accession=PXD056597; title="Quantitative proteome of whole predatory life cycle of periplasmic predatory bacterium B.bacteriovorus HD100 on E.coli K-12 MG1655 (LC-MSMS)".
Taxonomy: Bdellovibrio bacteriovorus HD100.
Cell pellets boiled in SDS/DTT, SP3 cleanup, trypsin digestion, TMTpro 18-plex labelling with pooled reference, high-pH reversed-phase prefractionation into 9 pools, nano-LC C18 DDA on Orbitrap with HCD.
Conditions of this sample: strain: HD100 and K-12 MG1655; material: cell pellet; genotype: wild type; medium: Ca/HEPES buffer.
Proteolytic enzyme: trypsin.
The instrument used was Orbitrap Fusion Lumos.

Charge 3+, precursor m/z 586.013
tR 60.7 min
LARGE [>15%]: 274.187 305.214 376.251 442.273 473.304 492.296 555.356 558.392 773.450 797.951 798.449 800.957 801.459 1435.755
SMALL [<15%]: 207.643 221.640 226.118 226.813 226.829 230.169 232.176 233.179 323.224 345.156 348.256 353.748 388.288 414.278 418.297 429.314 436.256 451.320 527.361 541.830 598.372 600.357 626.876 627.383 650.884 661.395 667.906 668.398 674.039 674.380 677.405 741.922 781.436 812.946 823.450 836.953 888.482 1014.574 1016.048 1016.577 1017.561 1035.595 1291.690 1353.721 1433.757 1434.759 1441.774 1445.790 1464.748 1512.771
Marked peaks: y2 +VR at 274.187 | y6 at 674.380 | y7 +V at 773.450 | y8 +D at 888.482 | b1 +[TMTpro]-M at 436.256 | b3^2 +K[TMTpro]D at 492.296 | b4^2 +V at 541.830 | b5^2 +L at 598.372 | b6^2 +G at 626.876 | b7^2 +T at 677.405 | b8^2 +E at 741.922 | b7-18^2 at 668.398 | whole tag at 305.214
Top hit: [TMTpro]-MK[TMTpro]DVLGTEVR (90%)
Formula: C64[13C]14H136N16[15N]4O22S; Calculated mass: 1755.0210 Da; Intensity explained: 15%; Cleavages seen: 8 of 9; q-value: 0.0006; From protein: Large Ala/Glu-rich protein (Bd1169, Q6MNR9); Position in protein: 761-770; Taxon: Bdellovibrio bacteriovorus; Measured neutral mass: 1755.017 Da